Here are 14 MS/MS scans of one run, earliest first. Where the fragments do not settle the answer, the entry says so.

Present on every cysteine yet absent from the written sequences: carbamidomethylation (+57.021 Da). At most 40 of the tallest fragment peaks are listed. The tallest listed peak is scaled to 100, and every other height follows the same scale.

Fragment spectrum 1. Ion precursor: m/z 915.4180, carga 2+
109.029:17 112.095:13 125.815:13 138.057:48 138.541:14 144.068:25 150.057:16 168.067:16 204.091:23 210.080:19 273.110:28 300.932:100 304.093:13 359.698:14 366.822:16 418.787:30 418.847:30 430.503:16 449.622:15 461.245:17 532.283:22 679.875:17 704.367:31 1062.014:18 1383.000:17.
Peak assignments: nothing assigned
Proposed sequence: none found

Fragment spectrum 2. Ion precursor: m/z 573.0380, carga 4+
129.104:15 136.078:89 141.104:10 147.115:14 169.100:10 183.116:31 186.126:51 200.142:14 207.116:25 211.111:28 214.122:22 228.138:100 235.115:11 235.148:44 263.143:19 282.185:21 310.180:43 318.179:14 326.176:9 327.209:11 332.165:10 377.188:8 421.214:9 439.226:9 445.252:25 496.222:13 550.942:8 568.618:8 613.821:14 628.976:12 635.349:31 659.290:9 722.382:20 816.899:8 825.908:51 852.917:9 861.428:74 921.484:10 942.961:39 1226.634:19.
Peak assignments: nothing assigned
Proposed sequence: no reliable match

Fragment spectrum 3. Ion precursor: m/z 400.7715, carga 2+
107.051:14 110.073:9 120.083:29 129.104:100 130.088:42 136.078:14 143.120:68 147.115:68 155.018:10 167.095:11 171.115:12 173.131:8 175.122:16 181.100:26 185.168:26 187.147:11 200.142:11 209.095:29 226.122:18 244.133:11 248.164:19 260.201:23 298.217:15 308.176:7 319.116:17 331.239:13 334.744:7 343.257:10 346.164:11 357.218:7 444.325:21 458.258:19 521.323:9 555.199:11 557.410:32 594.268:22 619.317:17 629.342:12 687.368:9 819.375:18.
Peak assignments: 147.115 y1 +K, 260.201 y2 +L, 331.239 y3 +A, 444.325 y4 +L, 557.410 y5 +I, 343.257 y6^2+ +K, 244.133 b2 +DK, 357.218 b3 +I, 129.104 y1-H2O, 130.088 y1-NH3, 334.744 y6-NH3^2+, 226.122 b2-H2O, 298.217 int(ILA)
Proposed sequence: DKILALK (90%)
Share of listed intensity explained: 44%; Bond coverage: 6 of 6

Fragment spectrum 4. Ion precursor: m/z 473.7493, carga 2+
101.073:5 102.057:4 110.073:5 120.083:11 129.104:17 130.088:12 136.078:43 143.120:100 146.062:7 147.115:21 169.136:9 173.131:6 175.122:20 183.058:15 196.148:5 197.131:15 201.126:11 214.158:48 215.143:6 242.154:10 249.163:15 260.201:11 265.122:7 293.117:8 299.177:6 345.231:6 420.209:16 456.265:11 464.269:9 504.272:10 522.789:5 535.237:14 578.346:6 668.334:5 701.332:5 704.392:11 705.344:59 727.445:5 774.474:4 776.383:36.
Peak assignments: nothing assigned
Proposed sequence: unknown

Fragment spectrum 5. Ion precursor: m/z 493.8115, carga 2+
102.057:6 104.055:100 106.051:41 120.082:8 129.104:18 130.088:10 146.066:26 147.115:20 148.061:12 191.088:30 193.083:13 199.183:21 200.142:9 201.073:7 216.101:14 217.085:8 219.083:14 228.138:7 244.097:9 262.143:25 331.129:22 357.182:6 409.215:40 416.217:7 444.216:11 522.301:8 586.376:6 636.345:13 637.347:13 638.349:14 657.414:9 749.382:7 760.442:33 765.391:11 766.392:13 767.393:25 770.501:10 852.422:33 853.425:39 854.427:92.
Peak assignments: 760.442 y7, 199.183 a2
Proposed sequence: IISTLANVR (45%)

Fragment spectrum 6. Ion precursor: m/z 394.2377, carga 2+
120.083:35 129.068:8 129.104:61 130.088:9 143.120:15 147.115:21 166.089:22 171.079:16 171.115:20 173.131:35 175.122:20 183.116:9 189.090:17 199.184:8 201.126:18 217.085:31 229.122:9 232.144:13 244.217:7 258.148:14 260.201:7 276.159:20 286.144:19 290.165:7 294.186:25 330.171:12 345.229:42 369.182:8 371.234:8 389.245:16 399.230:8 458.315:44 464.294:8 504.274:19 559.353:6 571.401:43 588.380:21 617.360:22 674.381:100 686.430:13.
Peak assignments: 147.115 y1 +K, 276.159 y2 +E, 389.245 y3 +I, 504.274 y4 +D, 617.360 y5 +L, 674.381 y6 +G, 171.115 b2 +LG, 399.230 b4 +LD, 129.104 y1-H2O, 130.088 y1-NH3, 258.148 y2-H2O, 371.234 y3-H2O, 143.120 a2, 286.144 int(GLD)
Proposed sequence: LGLDIEK (98%)
Share of listed intensity explained: 42%; Bond coverage: 6 of 6
Apparently also in the isolation window: TDLLIGR (2+, m/z 394.24): 175.122 y1, 217.085 b2, 232.144 y2, 330.171 b3, 345.229 y3, 458.315 y4, 571.401 y5, 686.430 y6

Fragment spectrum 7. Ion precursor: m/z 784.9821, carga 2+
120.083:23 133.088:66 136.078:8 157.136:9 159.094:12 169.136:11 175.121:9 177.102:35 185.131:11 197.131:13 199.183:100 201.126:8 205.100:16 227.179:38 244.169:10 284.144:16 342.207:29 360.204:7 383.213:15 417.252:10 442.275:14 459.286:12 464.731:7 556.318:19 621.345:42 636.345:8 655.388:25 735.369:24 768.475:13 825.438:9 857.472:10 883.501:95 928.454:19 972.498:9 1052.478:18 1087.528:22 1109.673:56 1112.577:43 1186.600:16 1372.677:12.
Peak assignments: nothing assigned
Proposed sequence: no reliable match

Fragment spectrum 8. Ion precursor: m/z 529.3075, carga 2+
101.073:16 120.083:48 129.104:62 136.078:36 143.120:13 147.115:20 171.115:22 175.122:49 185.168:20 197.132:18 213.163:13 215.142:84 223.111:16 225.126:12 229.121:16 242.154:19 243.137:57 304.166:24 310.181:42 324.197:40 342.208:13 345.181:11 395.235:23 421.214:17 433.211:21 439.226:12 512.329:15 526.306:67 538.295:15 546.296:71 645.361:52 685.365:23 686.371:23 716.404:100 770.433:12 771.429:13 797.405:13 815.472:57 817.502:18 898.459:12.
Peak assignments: 175.122 y1 +R, 304.166 y2 +E, 433.211 y3 +E, 546.296 y4 +L, 645.361 y5 +V, 716.404 y6 +A, 815.472 y7 +V, 243.137 b2 +EL, 342.208 b3 +V, 225.126 b2-H2O, 324.197 b3-H2O, 395.235 b4-H2O, 215.142 a2, 143.120 int(VA-CO), 171.115 int(VA), 185.168 int(LV-CO), 213.163 int(LV)
Proposed sequence: ELVAVLEER (99%)
Share of listed intensity explained: 55%; Bond coverage: 7 of 8
Apparently also in the isolation window: KPVGSGPFQFVEYK (3+, m/z 528.29): 147.115 y1, 310.181 y2, 439.226 y3, 526.306 b6, 538.295 y4, 685.365 y5, 770.433 b8

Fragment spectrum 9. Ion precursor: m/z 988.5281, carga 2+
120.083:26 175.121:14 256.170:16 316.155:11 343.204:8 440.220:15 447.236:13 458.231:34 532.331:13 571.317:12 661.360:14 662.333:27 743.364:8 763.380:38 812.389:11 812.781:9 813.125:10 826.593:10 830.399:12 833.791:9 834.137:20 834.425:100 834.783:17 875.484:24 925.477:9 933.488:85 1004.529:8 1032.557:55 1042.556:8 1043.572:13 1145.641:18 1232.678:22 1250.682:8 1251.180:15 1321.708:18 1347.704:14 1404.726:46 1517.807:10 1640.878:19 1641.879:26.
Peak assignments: nothing assigned
Proposed sequence: not identified

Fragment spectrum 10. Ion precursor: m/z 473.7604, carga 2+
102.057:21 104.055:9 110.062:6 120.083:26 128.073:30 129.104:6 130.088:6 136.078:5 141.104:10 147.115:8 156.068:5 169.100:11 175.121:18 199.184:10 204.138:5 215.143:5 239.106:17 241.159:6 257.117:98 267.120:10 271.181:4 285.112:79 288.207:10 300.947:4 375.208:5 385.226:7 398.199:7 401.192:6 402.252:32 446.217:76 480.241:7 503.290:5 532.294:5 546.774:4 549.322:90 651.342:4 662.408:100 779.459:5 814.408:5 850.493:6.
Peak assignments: nothing assigned
Proposed sequence: none found

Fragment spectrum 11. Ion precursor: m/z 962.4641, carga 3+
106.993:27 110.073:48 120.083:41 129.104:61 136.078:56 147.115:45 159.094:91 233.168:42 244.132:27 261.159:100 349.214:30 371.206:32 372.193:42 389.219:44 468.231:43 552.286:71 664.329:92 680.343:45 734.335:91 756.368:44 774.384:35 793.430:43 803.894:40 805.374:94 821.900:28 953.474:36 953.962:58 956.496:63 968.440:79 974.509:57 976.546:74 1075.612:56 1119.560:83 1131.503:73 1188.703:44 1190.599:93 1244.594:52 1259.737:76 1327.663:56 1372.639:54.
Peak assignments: nothing assigned
Proposed sequence: unknown

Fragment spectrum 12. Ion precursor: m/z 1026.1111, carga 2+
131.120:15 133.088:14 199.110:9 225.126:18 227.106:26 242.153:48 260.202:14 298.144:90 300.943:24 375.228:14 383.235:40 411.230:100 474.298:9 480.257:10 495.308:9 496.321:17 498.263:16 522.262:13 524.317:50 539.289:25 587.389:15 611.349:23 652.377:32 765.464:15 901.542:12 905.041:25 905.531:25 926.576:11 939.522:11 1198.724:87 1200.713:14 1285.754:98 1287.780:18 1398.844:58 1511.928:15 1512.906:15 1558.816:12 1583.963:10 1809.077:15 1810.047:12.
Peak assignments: nothing assigned
Proposed sequence: no peptide assigned

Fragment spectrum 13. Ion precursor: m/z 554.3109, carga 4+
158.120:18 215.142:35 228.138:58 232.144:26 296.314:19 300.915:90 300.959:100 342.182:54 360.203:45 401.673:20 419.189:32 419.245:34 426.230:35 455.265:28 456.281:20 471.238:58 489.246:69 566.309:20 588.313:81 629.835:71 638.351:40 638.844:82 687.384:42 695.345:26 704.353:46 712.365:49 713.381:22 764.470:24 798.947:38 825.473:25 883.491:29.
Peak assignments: nothing assigned
Proposed sequence: no reliable match

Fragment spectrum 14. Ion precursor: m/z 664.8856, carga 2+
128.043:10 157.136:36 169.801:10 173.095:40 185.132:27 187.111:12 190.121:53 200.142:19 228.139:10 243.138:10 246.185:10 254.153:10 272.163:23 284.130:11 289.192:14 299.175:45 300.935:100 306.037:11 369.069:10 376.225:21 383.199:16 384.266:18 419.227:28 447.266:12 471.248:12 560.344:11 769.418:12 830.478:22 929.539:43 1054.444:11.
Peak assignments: nothing assigned
Proposed sequence: no reliable match

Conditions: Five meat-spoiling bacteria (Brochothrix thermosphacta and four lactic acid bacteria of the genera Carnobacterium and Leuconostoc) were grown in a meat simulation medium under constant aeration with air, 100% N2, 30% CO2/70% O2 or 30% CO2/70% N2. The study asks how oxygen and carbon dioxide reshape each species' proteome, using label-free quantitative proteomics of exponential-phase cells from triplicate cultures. Sample conditions: material: bacterial cells; medium: meat simulation medium; time: exponential growth phase. Proteolysis was carried out with trypsin. The mass spectrometer used was Q Exactive HF-X, with HCD as the fragmentation method.